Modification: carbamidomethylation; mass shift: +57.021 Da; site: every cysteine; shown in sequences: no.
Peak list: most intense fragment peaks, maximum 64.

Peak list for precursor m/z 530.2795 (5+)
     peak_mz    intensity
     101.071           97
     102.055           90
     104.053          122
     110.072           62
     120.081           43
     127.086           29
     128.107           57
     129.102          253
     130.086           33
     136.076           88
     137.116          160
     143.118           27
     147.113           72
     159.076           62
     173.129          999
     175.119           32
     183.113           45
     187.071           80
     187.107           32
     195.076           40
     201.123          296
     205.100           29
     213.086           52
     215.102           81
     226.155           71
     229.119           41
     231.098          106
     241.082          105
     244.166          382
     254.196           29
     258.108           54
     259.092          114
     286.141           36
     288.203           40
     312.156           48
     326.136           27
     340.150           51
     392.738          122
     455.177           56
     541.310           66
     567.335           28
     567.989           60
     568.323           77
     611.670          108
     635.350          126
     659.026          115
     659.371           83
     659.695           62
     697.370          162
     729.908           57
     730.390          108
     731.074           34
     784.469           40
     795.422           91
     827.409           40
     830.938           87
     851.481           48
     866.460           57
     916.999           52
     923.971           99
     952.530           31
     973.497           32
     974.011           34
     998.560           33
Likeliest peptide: TVEEVDAAMNARPHKVDGRVVEPK (confident)
Elemental formula: C112H187N35O37S; Calculated mass: 2646.3548 Da; Mass error: +2.4 ppm; Share of listed intensity explained: 72%; Bond coverage: 12 of 23; Neutral mass: 2646.361 Da; Residues the ladder does not order: T1-V2, N10-K15, V16-D17, G18-V21
Identified fragments: 102.055 Imm-E, 104.053 Imm-M, 110.072 Imm-H, 129.102 y1-H2O+, 130.086 y1-NH3+, 147.113 y1+, 159.076 int. DA-CO, 173.129 a2+, 183.113 b2-H2O+, 187.071 int. DA, 187.107 y3++, 201.123 b2+, 215.102 int. VD, 226.155 y2-H2O+, 229.119 int. VE, 231.098 int. EE-CO, 241.082 int. EE-H2O, 244.166 y2+, 258.108 int. DAA, 259.092 int. EE, 286.141 int. VDA, 312.156 b3-H2O+, 392.738 y7++, 567.989 y15+++, 568.323 y15+++ iso1, 611.670 y16+++, 635.350 y17+++, 659.026 y18+++, 697.370 y19+++, 730.390 y20+++, 784.469 y7+, 851.481 y15++, 916.999 y16++, 998.560 y9+

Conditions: The sample was taken from Homo sapiens. Recorded for this sample: strain: MCF-7; material: cell lysate; method: SILAC, Q Exactive; silac pair: MCF-7 vs MCF-7 control. Fragmentation method: HCD.